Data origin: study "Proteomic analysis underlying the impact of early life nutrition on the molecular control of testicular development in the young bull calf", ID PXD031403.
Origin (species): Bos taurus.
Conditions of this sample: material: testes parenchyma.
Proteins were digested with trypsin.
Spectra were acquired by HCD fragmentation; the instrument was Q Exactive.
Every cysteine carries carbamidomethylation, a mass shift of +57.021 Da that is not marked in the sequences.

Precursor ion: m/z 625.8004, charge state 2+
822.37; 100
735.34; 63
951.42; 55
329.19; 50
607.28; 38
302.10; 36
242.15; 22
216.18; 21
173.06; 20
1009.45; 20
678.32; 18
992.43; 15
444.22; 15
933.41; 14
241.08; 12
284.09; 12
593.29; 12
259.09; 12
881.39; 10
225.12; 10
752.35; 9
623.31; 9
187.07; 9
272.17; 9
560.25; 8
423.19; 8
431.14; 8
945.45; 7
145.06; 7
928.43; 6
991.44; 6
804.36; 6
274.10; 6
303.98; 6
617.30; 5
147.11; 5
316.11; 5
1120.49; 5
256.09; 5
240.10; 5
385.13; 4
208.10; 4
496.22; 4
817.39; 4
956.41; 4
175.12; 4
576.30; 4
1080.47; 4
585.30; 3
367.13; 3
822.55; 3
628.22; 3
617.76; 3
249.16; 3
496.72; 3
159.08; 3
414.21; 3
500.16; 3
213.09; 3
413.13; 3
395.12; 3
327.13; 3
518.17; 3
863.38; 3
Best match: LQQEESIM[+15.9949]EK (near certain)
Chemical formula: C51H87N13O21S; Calculated monoisotopic mass: 1249.5860 Da; Error: +0.2 ppm; Share of listed intensity explained: 19%; Bond coverage: 6 of 9; Protein match: Nesprin-2 (SYNE2, F1MF78); Location: 1101-1110; Measured neutral mass: 1249.586 Da; Order not shown by the fragments: L1-Q2, S6-I7, M8-E9
Marked peaks:
m/z 147.11: y1+
m/z 423.19: y3+
m/z 623.31: y5+
m/z 752.35: y6+
m/z 881.39: y7+
m/z 1009.45: y8+
m/z 242.15: b2+
m/z 817.39: y7-CH4SO+
m/z 863.38: y7-H2O+
m/z 945.45: y8-CH4SO+
m/z 991.44: y8-H2O+
m/z 992.43: y8-NH3+
m/z 496.22: y8-H2O++
m/z 496.72: y8-NH3++
m/z 1120.49: y9-NH3+
m/z 560.25: y9-H2O++
m/z 225.12: b2-NH3+
Probably co-isolated: DGEESGAYDGPR/2 at m/z 626.76, with b2+ 173.06, y1+ 175.12, y2+ 272.17, b3+ 302.10, y3+ 329.19, b4+ 431.14, y4+ 444.22, y5+ 607.28, y6+ 678.32, y7+ 735.34, y8+ 822.37, y9+ 951.42, y10+ 1080.47